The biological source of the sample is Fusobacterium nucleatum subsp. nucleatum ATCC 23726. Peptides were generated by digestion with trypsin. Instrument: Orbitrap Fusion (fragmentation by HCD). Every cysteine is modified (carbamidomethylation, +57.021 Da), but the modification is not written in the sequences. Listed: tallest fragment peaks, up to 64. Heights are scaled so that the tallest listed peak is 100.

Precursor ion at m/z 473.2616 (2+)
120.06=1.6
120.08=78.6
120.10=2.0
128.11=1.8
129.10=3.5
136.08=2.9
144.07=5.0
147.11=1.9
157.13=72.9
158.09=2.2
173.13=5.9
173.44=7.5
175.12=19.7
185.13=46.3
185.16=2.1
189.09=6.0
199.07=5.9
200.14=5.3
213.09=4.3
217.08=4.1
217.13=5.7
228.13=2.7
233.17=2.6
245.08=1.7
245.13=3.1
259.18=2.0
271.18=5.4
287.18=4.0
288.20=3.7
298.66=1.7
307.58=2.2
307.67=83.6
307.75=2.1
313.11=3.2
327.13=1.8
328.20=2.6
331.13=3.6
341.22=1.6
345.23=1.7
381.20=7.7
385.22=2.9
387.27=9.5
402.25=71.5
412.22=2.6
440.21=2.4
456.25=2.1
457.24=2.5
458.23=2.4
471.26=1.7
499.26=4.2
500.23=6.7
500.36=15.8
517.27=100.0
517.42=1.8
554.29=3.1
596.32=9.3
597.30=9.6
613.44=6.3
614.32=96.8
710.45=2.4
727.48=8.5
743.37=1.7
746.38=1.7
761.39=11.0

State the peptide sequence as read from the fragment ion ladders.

Precursor neutral mass is 944.509 Da (m/z 473.2616, charge state 2+).

y ladder, read from the C-terminal end, beginning with water plus a proton (19.018):
y1 175.12: +156.10 = R
y2 288.20: +113.08 = L/I
y3 345.23: +57.03 = G
y4 402.25: +57.02 = G
y5 517.27: +115.02 = a gap consistent with D
y6 614.32: +97.05 = P
y7 761.39: +147.07 = F
Final y -> MH+: 184.13 = a gap that fits A + L/I (order open)

Result: [184.13 Da]FP[115.02 Da]GGLR, incomplete where a mass is shown. L is written for L/I.

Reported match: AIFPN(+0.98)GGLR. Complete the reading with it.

184.13: AI, 184.121 by calculation
115.02: N(+0.98), 115.027 by calculation
Calculated mass 944.508 Da; observed 944.509 Da.

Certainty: 0.99
Assignments:
120.08 → immonium F
157.13 → a2+
158.09 → y1-NH3+
175.12 → y1+
185.13 → b2+
213.09 → internal PN(+0.98)
217.13 → internal FP-CO
228.13 → internal GGL
245.13 → internal FP
271.18 → y2-NH3+
288.20 → y2+
307.67 → y6++
327.13 → internal PN(+0.98)GG
328.20 → y3-NH3+
345.23 → y3+
381.20 → y7++
385.22 → y4-NH3+
402.25 → y4+
440.21 → internal PN(+0.98)GGL
517.27 → y5+
597.30 → y6-NH3+
614.32 → y6+
761.39 → y7+